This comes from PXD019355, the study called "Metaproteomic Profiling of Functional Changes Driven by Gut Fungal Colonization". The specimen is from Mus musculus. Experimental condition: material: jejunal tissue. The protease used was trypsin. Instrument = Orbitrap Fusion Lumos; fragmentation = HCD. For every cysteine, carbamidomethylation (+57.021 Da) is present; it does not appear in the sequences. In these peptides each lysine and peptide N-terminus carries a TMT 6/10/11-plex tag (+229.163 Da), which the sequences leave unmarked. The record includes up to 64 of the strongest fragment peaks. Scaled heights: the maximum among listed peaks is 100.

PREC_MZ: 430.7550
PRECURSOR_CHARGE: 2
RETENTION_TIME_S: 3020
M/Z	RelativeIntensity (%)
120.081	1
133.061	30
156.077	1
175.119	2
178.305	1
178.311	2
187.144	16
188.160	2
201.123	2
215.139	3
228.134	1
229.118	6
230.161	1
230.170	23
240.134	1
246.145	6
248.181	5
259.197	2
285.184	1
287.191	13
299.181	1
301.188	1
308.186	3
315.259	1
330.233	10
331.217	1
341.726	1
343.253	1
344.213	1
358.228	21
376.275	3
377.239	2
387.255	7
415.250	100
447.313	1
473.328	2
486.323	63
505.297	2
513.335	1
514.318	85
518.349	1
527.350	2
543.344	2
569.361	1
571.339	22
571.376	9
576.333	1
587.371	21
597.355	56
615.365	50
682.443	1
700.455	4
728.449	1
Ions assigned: y1 +N at 133.061, y2 +L at 246.145, b1 +G at 287.191, b2 +A at 358.228, b3 +G at 415.250, b4 +V at 514.318, b5 +T at 615.365, b6 +L at 728.449, y2-H2O at 228.134, y2-NH3 at 229.118, b5-H2O at 597.355, a1 at 259.197, a2 at 330.233, a3 at 387.255, a4 at 486.323, a5 at 587.371, a6 at 700.455, internal-TL-CO at 187.144, internal-VT at 201.123, internal-TL at 215.139, tag ion at 230.170
Peptide: GAGVTLN (prob. 0.99)
Formula: C34[13C]4H66N9[15N]O12
Calculated monoisotopic mass: 859.4966 Da
Mass error: -1.4 ppm
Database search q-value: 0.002
Measured neutral mass: 859.495 Da
Residues whose order the peaks leave open: none